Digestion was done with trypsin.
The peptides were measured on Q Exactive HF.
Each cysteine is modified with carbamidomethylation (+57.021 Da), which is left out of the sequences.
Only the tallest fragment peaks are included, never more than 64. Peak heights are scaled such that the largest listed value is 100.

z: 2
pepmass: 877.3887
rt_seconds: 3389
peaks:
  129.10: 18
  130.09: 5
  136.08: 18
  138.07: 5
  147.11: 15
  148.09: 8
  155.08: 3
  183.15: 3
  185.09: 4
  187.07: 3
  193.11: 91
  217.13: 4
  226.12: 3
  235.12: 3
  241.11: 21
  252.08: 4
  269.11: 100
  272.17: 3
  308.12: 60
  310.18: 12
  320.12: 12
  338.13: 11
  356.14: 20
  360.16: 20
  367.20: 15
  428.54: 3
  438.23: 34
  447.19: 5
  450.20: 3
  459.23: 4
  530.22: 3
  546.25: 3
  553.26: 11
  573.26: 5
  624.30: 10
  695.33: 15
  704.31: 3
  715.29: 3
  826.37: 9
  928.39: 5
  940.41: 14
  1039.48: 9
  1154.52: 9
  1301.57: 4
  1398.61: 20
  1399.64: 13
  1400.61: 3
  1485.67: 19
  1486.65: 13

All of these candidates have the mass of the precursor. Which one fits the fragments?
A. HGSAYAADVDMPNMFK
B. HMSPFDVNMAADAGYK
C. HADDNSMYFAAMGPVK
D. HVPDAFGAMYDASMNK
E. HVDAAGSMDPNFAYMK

Selected: B, HMSPFDVNMAADAGYK. Matching b and y ions: 1 for A, 19 for B, 1 for C, 1 for D and 1 for E.

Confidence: secure, 99%
Assigned peaks:
269.11: b2
438.23: y4
241.11: a2
360.16: internal PFD
356.14: b3
1398.61: y13
1485.67: y14
129.10: y1-H2O
136.08: Y immonium
367.20: y3
147.11: y1
695.33: y7
940.41: y9
310.18: y2
338.13: b3-H2O
553.26: y5
624.30: y6
1154.52: y11
826.37: y8
1039.48: y10
130.09: y1-NH3
928.39: b8
447.19: internal SPFD
573.26: internal PFDVN
185.09: internal SP
1301.57: y12
187.07: internal AD
530.22: b9++
715.29: b6
704.31: internal PFDVNM